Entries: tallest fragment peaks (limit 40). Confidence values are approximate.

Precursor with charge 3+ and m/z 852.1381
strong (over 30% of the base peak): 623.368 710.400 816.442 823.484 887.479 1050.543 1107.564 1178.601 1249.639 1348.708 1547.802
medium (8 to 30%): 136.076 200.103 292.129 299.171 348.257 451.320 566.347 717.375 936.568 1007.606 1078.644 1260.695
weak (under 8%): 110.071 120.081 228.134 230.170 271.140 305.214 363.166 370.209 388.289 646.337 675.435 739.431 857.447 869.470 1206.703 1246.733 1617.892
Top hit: (+304.21)-PDEAVAYGAAVQAAILSGDK(+304.21) (confidence 99%)
Chemical formula: C101[13C]14H186N24[15N]4O36; Precursor error: -0.4 ppm; Matched intensity: 92%; Neutral mass: 2553.392 Da; Peptide ends: one end was not made by the enzyme
Peak labels: 451.32 y1 +K(+304.21), 566.35 y2 +D, 623.37 y3 +G, 710.40 y4 +S, 823.48 y5 +L, 936.57 y6 +I, 1007.61 y7 +A, 1078.64 y8 +A, 1206.70 y9 +Q, 646.34 b3 +(+304.21)-PDE, 717.38 b4 +A, 816.44 b5 +V, 887.48 b6 +A, 1050.54 b7 +Y, 1107.56 b8 +G, 1178.60 b9 +A, 1249.64 b10 +A, 1348.71 b11 +V, 1547.80 b13 +QA, 869.47 b6-H2O, 200.10 internal QA, 228.13 internal VQ, 271.14 internal QAA, 292.13 internal AYG, 299.17 internal AVQ, 363.17 internal AYGA, 370.21 internal AAVQ, 136.08 imm(Y), 305.21 intact tag

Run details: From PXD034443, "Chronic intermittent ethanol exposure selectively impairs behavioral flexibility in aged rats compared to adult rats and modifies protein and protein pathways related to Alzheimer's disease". Organism: Rattus norvegicus. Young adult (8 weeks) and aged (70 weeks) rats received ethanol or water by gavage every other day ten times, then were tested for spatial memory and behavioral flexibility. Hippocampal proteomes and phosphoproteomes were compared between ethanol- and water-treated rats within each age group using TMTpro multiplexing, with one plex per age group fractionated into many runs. Recorded for this sample: material: hippocampus; time: aged (70 weeks old at start); tmt mix: ethanol gavage and water gavage rats; fraction: 17. The enzyme used for digestion was trypsin. For these measurements the instrument was Q Exactive HF.